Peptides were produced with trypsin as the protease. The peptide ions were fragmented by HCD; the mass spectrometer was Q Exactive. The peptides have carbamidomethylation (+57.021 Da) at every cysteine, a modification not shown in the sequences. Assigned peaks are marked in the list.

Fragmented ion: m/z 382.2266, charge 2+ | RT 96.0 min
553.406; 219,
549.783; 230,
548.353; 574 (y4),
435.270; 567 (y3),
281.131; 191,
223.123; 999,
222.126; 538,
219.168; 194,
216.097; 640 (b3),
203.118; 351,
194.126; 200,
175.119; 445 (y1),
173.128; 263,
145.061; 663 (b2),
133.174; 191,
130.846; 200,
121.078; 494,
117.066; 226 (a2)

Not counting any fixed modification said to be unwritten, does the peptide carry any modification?
No, there is none to report.

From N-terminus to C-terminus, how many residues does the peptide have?
Peptide length = 7 residues.

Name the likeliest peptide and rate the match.
SGALLFR
Match confidence: 90%
Next best: n/a

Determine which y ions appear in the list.
y1, y3 and y4.

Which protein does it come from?
Outer envelope pore protein 37, chloroplastic (LOC112277960, A0A2K1ICQ5), residues 294 to 300; it is shared, with other genes numbering 1.